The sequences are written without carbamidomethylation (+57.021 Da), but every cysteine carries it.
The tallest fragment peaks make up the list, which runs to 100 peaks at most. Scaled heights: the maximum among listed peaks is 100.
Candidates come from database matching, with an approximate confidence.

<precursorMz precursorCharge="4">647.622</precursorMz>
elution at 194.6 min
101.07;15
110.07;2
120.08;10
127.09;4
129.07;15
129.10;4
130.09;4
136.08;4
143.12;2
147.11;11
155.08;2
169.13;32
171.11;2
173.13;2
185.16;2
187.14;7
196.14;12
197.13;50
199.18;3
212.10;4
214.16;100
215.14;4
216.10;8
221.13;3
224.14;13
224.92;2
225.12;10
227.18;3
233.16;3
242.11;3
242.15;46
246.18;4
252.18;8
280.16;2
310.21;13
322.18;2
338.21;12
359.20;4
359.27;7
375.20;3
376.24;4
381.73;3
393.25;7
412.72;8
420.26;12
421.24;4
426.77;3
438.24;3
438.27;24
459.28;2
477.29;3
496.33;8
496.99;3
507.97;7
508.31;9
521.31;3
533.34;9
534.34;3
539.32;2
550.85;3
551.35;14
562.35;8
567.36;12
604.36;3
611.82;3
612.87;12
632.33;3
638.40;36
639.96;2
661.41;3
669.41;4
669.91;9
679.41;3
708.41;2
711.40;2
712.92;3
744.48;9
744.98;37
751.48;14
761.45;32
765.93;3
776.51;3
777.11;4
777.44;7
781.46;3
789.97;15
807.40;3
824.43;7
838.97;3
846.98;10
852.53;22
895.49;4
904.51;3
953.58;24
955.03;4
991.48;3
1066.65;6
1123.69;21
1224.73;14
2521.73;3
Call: QIPVLQTNNGPSLTGLTTIAAHLVK selected as M+1 (prob. 0.65); or QIPVLQTN[+0.9840]NGPSLTGLTTIAAHLVK (prob. 0.20)
Source protein: Eukaryotic translation elongation factor 1 epsilon-1 (EEF1E1, O43324)
Protein positions: 29-53
Identified fragments, assuming the first: 147.11 y1+, 246.18 y2+, 359.27 y3+, 496.33 y4+, 567.36 y5+, 638.40 y6+, 751.48 y7+, 376.24 y7++, 852.53 y8+, 426.77 y8++, 953.58 y9+, 477.29 y9++, 1066.65 y10+, 1123.69 y11+, 562.35 y11++, 1224.73 y12+, 612.87 y12++, 669.41 y13++, 712.92 y14++, 761.45 y15++, 507.97 y15+++, 789.97 y16++, 846.98 y17++, 242.15 b2+, 438.27 b4+, 551.35 b5+, 679.41 b6+, 129.10 y1-H2O+, 130.09 y1-NH3+, 604.36 y12-NH3++, 781.46 y16-NH3++, 895.49 y18-NH3++, 224.14 b2-H2O+, 225.12 b2-NH3+, 322.18 b3-NH3+, 420.26 b4-H2O+, 421.24 b4-NH3+, 533.34 b5-H2O+, 534.34 b5-NH3+, 661.41 b6-H2O+, 101.07 a1+, 214.16 a2+, 127.09 internal-GP-CO, 143.12 internal-GL-CO, 155.08 internal-GP, 169.13 internal-PV-CO, 171.11 internal-GL, 187.14 internal-LT-CO, 197.13 internal-PV, 215.14 internal-LT, 216.10 internal-TN, 242.11 internal-GPS, 310.21 internal-IPV, 539.32 internal-PVLQT, 110.07 Imm-H, 508.31 y15+++ isotope, 669.91 y13++ isotope

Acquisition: Organism(s): Homo sapiens. Sample details: material: cells; strain: 143B.TK- and its rho0 derivative (mixed); method: SILAC labelling, Q Exactive; silac mix: rho0 cells versus parental 143B.TK- cells. The proteins underwent trypsin digestion. MS/MS fragmentation: HCD.